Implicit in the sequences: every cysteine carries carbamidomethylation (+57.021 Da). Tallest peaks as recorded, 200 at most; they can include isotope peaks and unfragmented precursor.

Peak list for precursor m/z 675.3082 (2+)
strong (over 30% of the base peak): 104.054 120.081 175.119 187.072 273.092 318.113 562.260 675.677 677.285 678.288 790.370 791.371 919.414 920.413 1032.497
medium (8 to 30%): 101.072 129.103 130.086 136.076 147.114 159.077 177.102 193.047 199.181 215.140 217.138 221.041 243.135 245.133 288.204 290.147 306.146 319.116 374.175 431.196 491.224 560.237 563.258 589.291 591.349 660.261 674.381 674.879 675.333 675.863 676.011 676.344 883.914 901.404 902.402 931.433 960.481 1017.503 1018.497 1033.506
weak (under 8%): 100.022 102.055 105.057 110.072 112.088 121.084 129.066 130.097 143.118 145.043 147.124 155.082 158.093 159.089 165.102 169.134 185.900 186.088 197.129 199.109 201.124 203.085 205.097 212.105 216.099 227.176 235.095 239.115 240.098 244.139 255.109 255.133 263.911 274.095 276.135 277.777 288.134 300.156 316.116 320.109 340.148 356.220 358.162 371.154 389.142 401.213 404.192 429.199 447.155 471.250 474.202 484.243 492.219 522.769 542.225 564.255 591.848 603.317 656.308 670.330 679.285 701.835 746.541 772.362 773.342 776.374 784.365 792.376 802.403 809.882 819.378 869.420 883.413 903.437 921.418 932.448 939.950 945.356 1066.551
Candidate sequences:
1. DAMLELN[Deamidated]ASNDR (0.99)
Modifications: deamidation on N7; Elemental formula: C53H88N16O23S; Theoretical neutral mass: 1348.5929 Da; Error: +6.6 ppm; Backbone bonds with an ion: 10 of 11; Residues whose order the peaks leave open: D1-A2
Identified fragments: imm(E) = 102.06, imm(M) = 104.05, imm(M) isotope = 105.06, imm(R-NH3) = 112.09, y1-NH3 = 158.09, a2 = 159.08, y1 = 175.12, b2 = 187.07, internal-AM = 203.09, internal-LE-CO = 215.14, internal-ML-CO = 217.14, internal-LE = 243.14, internal-LE isotope = 244.14, internal-ML = 245.13, y2 = 290.15, internal-LN[Deamidated]A = 300.16, b3 = 318.11, b3 isotope = 319.12, internal-LEL = 356.22, internal-ELN[Deamidated] = 358.16, internal-MLE = 374.18, y3 = 404.19, internal-ELN[Deamidated]A = 429.20, b4 = 431.20, internal-LELN[Deamidated] = 471.25, y4 = 491.22, b5-H2O = 542.23, b5 = 560.24, y5 = 562.26, y6-NH3 = 660.26, y6 = 677.29, y6 isotope = 678.29, y7-H2O = 772.36, y7-NH3 = 773.34, y7 = 790.37, y7 isotope = 791.37, y7 2nd isotope = 792.38, y8-H2O = 901.40, y8-H2O isotope = 902.40, y8 = 919.41, y8 isotope = 920.41, y8 2nd isotope = 921.42, y9 = 1032.50, y9 isotope = 1033.51

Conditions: The sample derives from Homo sapiens. Nuclear extracts incubated with immobilised DNA baits; on-bead digestion, direct dimethyl labeling (forward/reverse swap) or label-free; nuclear proteomes by FASP with SAX fractionation and UPS2 spike-in; Q Exactive LC-MS/MS. The sample: treatment: SP1 motif DNA; method: label-free; digestion: trypsin and LysC. The sample was digested using trypsin. Fragmentation | HCD.